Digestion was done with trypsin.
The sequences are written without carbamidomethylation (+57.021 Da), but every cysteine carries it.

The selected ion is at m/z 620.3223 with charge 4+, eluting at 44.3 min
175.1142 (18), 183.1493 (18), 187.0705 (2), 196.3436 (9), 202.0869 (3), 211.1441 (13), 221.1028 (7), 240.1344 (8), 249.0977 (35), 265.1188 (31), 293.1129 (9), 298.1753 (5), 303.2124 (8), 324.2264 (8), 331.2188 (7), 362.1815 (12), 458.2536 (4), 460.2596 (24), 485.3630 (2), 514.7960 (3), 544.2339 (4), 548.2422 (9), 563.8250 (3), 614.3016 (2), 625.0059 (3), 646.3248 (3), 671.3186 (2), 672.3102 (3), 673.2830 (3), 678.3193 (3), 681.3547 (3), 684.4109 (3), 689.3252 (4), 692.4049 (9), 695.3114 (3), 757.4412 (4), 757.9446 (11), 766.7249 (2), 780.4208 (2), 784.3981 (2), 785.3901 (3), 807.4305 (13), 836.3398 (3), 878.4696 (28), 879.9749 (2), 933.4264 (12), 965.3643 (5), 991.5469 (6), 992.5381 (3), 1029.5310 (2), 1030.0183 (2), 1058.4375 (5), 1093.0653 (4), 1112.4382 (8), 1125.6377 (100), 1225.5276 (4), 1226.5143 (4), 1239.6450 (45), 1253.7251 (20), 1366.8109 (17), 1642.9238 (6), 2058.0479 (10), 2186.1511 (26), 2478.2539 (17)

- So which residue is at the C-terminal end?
  Arginine (R).

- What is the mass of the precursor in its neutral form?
  2477.260 Da. Working: subtract the proton mass 1.00728 from the m/z, then multiply by 4.

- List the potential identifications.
  #1 YEKGENDEFLKPIIIGGDERR (prob. 0.99)

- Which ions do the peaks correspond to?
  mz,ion
1125.6377,y10
265.1188,a2
2186.1511,y19
460.2596,y3
1253.7251,y11
183.1493,internal PI-CO
1366.8109,y12
2478.2539,precursor
211.1441,internal PI
2058.0479,y18
293.1129,b2
324.2264,internal PII
1112.4382,b9
331.2188,y2
1642.9238,y14
458.2536,y8 2+
1225.5276,b10
689.3252,y6
757.4412,y13 2+
672.3102,y6-NH3
514.7960,y9 2+
836.3398,b7
785.3901,y7-NH3
1029.5310,y18 2+
784.3981,y7-H2O
614.3016,y5-H2O
187.0705,internal GE
671.3186,y6-H2O

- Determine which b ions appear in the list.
  b2, b7, b9 and b10.

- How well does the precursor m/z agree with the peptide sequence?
  A theoretical m/z of 620.3210 puts the error at +2.0 ppm.

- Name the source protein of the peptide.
  2,3-bisphosphoglycerate-independent phosphoglycerate mutase (SMACR_03693, A0A8S9A4J1), residues 229 to 249 (shared; other genes: 1).

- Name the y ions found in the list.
  y2, y3, y6, y8, y9, y10, y11, y12, y13, y14, y18 and y19.